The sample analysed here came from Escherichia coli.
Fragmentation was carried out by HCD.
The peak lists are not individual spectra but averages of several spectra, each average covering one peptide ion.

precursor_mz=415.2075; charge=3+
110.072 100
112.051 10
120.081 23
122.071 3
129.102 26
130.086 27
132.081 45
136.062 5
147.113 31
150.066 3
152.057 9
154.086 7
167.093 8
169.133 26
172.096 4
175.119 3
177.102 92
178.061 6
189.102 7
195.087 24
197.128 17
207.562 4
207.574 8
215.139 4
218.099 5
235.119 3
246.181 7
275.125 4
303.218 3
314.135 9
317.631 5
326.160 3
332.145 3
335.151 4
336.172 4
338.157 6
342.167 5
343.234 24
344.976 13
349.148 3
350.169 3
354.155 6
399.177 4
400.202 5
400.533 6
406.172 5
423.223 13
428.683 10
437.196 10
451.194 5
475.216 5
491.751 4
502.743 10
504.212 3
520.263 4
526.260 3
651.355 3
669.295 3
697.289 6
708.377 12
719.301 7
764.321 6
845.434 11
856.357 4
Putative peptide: (+57.02)-FGHHGGNHPVK (confidence 0.55) or FGH(+57.02)HGGNHPVK (confidence 0.40)
These differ only in where the modification sits.
Protein match: Carbamoyl phosphate synthase small chain (carA, P0A6F1)
Protein positions: 288-298
Organism: Escherichia coli
Interpreted peaks (top candidate): y(1)+ at 147.113, y(2)+ at 246.181, y(3)+ at 343.234, y(6)+ at 651.355, y(7)+ at 708.377, y(8)+ at 845.434, y(8)++ at 423.223, y(9)++ at 491.751, y(10)++ at 520.263, b(3)+ at 399.177, b(7)+ at 764.321, b(8)++ at 451.194, y(1)-H2O+ at 129.102, y(1)-NH3+ at 130.086, a(1)+ at 177.102, int. GH-CO at 167.093, int. PV-CO at 169.133, int. GH at 195.087, int. PV at 197.128, int. HP at 235.119, int. HH at 275.125, int. GHH at 332.145, H immonium at 110.072, F immonium at 120.081